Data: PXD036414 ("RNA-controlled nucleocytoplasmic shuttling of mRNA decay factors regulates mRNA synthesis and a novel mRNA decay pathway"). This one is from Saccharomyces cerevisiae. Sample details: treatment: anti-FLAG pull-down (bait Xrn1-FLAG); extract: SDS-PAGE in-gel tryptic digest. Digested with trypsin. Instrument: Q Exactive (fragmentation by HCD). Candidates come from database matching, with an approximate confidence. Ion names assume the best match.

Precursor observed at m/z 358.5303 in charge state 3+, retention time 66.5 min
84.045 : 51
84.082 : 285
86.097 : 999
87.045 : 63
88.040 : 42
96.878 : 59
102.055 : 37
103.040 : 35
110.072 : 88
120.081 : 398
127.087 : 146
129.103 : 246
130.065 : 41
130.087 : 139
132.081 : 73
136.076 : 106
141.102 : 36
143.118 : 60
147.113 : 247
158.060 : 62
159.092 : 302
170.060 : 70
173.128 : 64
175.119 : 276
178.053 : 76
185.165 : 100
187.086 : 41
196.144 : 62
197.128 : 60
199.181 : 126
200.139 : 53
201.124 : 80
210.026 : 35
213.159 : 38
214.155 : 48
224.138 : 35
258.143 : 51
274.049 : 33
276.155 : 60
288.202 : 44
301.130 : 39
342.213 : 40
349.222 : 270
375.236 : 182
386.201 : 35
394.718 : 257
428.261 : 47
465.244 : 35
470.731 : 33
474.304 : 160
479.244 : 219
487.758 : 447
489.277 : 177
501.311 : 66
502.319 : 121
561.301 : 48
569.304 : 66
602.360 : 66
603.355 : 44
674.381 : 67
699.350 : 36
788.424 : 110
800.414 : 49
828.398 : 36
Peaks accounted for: 147.11 -> y_1 | 276.16 -> y_2 | 561.30 -> y_4 | 674.38 -> y_5 | 788.42 -> y_6 | 394.72 -> y_6++ | 487.76 -> y_7++ | 129.10 -> y_1-H2O | 130.09 -> y_1-NH3 | 258.14 -> y_2-H2O | 386.20 -> y_6-NH3++ | 479.24 -> y_7-NH3++ | 84.05 -> imm. E-H2O | 84.08 -> imm. K-NH3 | 86.10 -> imm. L/I | 102.06 -> imm. E | 159.09 -> imm. W
Top hit: VWNIREEK
Posterior probability: 99%
PTMs: none | Precursor error: +2.3 ppm | Matched intensity: 48% | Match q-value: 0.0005 | Measured neutral mass: 1072.569 Da